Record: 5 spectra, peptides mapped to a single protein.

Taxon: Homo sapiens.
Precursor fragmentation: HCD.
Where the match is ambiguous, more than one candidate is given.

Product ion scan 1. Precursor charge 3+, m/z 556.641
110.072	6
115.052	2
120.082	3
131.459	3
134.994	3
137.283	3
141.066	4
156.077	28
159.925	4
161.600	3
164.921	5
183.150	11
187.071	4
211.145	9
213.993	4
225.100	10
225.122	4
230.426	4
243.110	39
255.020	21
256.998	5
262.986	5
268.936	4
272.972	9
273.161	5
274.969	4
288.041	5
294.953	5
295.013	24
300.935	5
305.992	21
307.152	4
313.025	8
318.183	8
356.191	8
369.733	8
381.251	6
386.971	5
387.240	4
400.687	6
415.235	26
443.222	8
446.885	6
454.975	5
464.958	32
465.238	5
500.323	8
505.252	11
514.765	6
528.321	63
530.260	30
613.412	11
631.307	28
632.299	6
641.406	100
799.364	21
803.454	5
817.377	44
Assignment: IPIGFIPLGETSSLSH
How sure: very high, 99%
Competing matches: none found
Marked peaks: 110.072 imm. H, 120.082 imm. F, 156.077 y1, 183.150 a2, 187.071 GE internal, 211.145 b2, 225.100 y2-H2O, 243.110 y2, 307.152 y6-H2O²⁺, 318.183 IGF internal, 356.191 y3, 381.251 b4, 415.235 PIGF internal, 500.323 a5, 505.252 y10-H2O²⁺, 528.321 b5, 530.260 y5, 613.412 a6, 631.307 y6, 641.406 b6, 799.364 y8-H2O, 817.377 y8

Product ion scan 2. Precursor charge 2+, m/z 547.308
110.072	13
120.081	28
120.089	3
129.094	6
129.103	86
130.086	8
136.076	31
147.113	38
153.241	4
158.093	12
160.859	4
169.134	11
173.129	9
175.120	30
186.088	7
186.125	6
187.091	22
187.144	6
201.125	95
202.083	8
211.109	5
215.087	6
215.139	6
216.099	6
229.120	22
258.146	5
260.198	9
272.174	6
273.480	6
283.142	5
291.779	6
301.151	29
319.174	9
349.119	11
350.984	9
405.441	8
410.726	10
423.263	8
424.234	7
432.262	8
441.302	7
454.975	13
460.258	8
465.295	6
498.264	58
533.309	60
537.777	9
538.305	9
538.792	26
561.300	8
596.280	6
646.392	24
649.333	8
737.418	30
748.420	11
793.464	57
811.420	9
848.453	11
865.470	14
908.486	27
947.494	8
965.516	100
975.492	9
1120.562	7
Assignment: KGDFITIGSR
How sure: very high, 99%
Competing matches: none found
Marked peaks: 120.081 imm. F, 158.093 y1-NH3, 175.120 y1, 186.125 b2, 258.146 IGS internal, 283.142 b3-H2O, 301.151 b3, 319.174 y3, 432.262 y4, 460.258 b9²⁺, 533.309 y5, 538.305 prec-H2O²⁺, 538.792 prec-NH3²⁺, 561.300 b5, 646.392 y6, 793.464 y7, 908.486 y8, 947.494 y9-H2O, 965.516 y9

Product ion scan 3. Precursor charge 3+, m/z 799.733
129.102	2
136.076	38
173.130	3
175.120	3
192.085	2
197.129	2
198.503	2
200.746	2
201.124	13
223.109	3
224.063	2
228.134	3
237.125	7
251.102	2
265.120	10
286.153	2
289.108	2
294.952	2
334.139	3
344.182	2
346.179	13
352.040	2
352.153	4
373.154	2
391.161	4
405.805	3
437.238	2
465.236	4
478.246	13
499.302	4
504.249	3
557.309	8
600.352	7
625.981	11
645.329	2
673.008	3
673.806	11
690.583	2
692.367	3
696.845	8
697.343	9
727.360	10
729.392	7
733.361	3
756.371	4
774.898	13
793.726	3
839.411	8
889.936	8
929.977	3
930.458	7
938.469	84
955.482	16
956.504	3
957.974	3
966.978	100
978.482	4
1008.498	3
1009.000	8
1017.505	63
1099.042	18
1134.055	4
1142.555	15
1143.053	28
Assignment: ISYTGPTERPPNEPEETPVQR
How sure: very high, 99%
Competing matches: none found
Marked peaks: 136.076 imm. Y, 173.130 a2, 175.120 y1, 197.129 PV internal, 201.124 b2, 223.109 SY-CO internal, 228.134 VQ internal, 237.125 YT-CO internal, 251.102 SY internal, 265.120 YT internal, 286.153 y2-NH3, 334.139 SYT-H2O internal, 346.179 b3-H2O, 352.153 SYT internal, 465.236 b4, 478.246 y8²⁺, 499.302 y4, 504.249 b5-H2O, 600.352 y5, 696.845 y12²⁺, 697.343 y12²⁺ isotope, 729.392 y6, 774.898 y13²⁺, 793.726 prec-H2O³⁺, 839.411 y14²⁺, 889.936 y15²⁺, 938.469 y16²⁺, 955.482 y8, 957.974 y17-H2O²⁺, 966.978 y17²⁺, 1008.498 y18-H2O²⁺, 1009.000 y18-NH3²⁺, 1017.505 y18²⁺, 1099.042 y19²⁺, 1142.555 y20²⁺, 1143.053 y20²⁺ isotope

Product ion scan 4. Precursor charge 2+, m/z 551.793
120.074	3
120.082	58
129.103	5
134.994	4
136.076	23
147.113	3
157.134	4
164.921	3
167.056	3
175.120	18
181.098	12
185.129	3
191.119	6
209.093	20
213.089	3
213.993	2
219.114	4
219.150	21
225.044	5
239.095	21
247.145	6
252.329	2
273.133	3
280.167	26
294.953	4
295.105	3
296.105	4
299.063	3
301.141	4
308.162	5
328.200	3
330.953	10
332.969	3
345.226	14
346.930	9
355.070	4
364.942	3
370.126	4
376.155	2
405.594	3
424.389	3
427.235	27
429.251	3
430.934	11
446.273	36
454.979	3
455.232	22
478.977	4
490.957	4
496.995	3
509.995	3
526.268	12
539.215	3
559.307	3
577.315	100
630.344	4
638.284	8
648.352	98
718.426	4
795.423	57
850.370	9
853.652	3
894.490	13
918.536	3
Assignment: (-17.03)-QPVFAMTGLR
How sure: very high, 99%
Competing matches: none found
Marked peaks: 120.082 imm. F, 175.120 y1, 181.098 a2, 191.119 FA-CO internal, 209.093 b2, 219.114 FA internal, 219.150 VF-CO internal, 247.145 VF internal, 280.167 a3, 308.162 b3, 328.200 y3-NH3, 345.226 y3, 427.235 a4, 429.251 y4-NH3, 446.273 y4, 455.232 b4, 526.268 b5, 559.307 y5-H2O, 577.315 y5, 630.344 y6-H2O, 648.352 y6, 795.423 y7, 894.490 y8

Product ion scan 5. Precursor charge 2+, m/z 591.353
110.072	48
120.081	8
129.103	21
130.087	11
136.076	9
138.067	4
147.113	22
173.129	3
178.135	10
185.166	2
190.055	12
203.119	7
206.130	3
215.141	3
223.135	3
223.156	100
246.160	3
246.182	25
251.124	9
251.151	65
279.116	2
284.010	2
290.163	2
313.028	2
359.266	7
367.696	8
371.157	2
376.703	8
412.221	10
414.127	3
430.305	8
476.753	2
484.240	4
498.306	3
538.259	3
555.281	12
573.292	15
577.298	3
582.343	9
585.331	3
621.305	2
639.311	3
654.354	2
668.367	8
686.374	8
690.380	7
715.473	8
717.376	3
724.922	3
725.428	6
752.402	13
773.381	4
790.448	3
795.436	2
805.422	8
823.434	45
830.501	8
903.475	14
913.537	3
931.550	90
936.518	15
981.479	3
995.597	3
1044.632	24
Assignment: HITDATLAIVK
How sure: very high, 99%
Competing matches: none found
Marked peaks: 110.072 imm. H, 129.103 y1-H2O, 130.087 y1-NH3, 147.113 y1, 215.141 IT internal, 223.156 a2, 246.182 y2, 251.151 b2, 359.266 y3, 367.696 b7-H2O²⁺, 376.703 b7²⁺, 412.221 b8²⁺, 430.305 y4, 538.259 b5, 582.343 prec-H2O²⁺, 621.305 b6-H2O, 639.311 b6, 715.473 y7, 752.402 b7, 795.436 a8, 805.422 b8-H2O, 823.434 b8, 830.501 y8, 913.537 y9-H2O, 931.550 y9, 936.518 b9, 1044.632 y10

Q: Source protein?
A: Acylglycerol kinase, mitochondrial (AGK, Q53H12).

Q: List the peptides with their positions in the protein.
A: IPIGFIPLGETSSLSH (147-162), HITDATLAIVK (174-184), QPVFAMTGLR (201-210), ISYTGPTERPPNEPEETPVQR (252-272), KGDFITIGSR (342-351).

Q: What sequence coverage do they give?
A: That is 68 of 422 residues, so 16%.